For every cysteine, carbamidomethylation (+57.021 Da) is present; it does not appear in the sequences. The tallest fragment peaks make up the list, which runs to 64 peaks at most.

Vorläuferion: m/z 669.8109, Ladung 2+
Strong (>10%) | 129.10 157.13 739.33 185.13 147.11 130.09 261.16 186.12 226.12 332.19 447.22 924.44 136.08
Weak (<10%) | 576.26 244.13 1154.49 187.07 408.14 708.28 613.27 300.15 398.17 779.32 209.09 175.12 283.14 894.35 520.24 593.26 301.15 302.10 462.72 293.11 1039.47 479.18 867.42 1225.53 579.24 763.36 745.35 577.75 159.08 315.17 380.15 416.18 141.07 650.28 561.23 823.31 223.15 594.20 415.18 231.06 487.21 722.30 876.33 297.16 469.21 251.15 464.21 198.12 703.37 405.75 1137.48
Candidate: LADDGKYEDANK (firm)
PTMs: none
Formula: C56H87N15O23
Calculated monoisotopic mass: 1337.6099 Da
Error: -2.0 ppm
Share of listed intensity explained: 79%
Source protein: Protein-export membrane protein SecF (secF, Q73PW5)
Protein positions: 185-196
Species: Treponema denticola
Measured neutral mass: 1337.607 Da
Order not shown by the fragments: none
What each peak is:
  129.10 y1-H2O+
  130.09 y1-NH3+
  136.08 imm(Y)
  147.11 y1+
  157.13 a2+
  159.08 int(AD-CO)
  185.13 b2+
  186.12 int(GK)
  187.07 int(AD)
  231.06 int(DD)
  244.13 y2-NH3+
  261.16 y2+
  293.11 int(YE)
  300.15 b3+
  301.15 int(DGK)
  302.10 int(ADD)
  315.17 y3-NH3+
  332.19 y3+
  408.14 int(YED)
  415.18 b4+
  416.18 int(DDGK)
  447.22 y4+
  462.72 y8++
  464.21 int(DGKY)
  479.18 int(YEDA)
  520.24 y9++
  576.26 y5+
  577.75 y10++
  613.27 y11++
  722.30 y6-NH3+
  739.33 y6+
  745.35 b7-H2O+
  763.36 b7+
  867.42 y7+
  924.44 y8+
  1039.47 y9+
  1137.48 y10-NH3+
  1154.49 y10+
  1225.53 y11+

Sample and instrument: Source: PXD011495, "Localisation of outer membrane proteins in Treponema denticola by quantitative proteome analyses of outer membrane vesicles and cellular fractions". This sample is of Treponema denticola ATCC 35405 origin. Label-free proteomics of Treponema denticola outer membrane vesicles and cellular fractions to localise outer membrane proteins and lipoproteins. Whole cell samples are compared with other fractions across replicates. Enzyme used for proteolysis: trypsin. Note that the data were acquired on Q Exactive with HCD fragmentation.